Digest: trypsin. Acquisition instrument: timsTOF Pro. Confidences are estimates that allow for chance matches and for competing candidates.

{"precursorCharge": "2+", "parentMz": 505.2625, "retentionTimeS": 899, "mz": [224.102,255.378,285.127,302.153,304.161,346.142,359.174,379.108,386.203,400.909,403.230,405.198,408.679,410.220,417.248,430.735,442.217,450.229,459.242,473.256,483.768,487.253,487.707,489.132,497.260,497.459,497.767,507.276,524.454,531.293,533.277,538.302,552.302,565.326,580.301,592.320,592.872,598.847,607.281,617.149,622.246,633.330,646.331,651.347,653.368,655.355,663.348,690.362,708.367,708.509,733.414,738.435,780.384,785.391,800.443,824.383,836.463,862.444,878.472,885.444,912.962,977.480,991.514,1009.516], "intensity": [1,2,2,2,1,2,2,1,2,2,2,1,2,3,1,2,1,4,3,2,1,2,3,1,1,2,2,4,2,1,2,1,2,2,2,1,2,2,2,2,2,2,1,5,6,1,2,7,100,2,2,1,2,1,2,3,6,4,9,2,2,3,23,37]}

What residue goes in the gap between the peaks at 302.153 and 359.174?
Measured gap 57.021 versus residue mass 57.021: a match to glycine (G).

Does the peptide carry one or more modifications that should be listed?
Yes; an acetaldehyde adduct on the N-terminus and oxidation on M1.

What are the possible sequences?
[Delta:H(2)C(2)]-M[Oxidation]KGTFVER
Estimated confidence: highly likely, 90%

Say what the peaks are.
b2-NH3 285.127
b2 302.153
y2 304.161
b3 359.174
y3-NH3 386.203
y3 403.230
y7-NH3++ 410.220
y4-NH3 533.277
y5-H2O 633.330
y5 651.347
y6-H2O 690.362
y6 708.367
y7 836.463
prec 1009.516